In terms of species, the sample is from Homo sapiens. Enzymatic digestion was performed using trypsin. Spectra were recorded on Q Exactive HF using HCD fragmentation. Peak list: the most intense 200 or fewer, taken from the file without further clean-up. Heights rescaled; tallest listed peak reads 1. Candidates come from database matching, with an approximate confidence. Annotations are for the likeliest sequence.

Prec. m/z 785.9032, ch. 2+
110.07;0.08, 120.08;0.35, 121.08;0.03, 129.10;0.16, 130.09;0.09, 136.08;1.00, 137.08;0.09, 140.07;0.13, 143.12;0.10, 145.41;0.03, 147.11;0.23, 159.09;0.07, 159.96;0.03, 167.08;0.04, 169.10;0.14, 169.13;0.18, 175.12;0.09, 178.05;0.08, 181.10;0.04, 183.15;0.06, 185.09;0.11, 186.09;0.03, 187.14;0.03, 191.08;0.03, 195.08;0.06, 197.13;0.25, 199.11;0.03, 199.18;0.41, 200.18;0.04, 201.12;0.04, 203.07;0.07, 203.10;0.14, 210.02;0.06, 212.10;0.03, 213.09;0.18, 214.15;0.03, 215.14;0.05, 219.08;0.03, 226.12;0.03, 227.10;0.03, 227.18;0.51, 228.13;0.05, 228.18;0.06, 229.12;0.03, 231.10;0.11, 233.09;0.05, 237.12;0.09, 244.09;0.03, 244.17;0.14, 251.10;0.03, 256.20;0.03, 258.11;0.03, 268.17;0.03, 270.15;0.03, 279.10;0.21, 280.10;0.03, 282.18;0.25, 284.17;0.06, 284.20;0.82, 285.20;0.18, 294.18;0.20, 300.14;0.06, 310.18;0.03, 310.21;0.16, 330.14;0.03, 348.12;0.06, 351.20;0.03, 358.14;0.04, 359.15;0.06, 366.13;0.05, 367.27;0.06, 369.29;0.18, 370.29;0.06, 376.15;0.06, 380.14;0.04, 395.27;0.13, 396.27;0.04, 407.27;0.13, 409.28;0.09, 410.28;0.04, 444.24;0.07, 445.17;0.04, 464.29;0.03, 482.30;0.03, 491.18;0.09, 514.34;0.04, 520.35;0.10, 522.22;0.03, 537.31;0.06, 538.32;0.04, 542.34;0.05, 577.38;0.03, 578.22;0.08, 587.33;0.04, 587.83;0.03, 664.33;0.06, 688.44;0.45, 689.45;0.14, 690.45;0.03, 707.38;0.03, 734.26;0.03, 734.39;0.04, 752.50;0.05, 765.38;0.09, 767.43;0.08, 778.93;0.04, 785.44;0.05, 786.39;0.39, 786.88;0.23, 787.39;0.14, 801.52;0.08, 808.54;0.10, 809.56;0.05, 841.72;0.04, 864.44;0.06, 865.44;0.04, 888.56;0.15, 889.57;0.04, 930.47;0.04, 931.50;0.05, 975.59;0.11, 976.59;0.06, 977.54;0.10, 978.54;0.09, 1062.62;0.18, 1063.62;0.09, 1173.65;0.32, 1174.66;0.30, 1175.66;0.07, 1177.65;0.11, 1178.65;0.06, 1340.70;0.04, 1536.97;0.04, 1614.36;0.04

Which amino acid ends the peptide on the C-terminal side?
Lysine, i.e. K.

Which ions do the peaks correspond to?
147.11  y1 +K
294.18  y2 +F
407.27  y3 +L
520.35  y4 +L
688.44  y6 +PA
801.52  y7 +L
888.56  y8 +S
975.59  y9 +S
1062.62  y10 +S
1177.65  y11 +D
1340.70  y12 +Y
231.10  b2 +ET
129.10  y1-H2O
130.09  y1-NH3
213.09  b2-H2O
376.15  b3-H2O
491.18  b4-H2O
578.22  b5-H2O
203.10  a2
282.18  internal LPA
348.12  internal YDS-H2O
366.13  internal YDS
395.27  internal LPAL
542.34  internal PALLF
120.08  immonium F
136.08  immonium Y
121.08  immonium F+i
137.08  immonium Y+i
396.27  internal LPAL+i
689.45  y6+i
690.45  y6+2i
889.57  y8+i
976.59  y9+i
1063.62  y10+i
1178.65  y11+i

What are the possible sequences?
- ETYDSSSLPALLFK - 99%

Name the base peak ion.
m/z 136.08 corresponds to immonium Y, i.e. the immonium ion of tyrosine.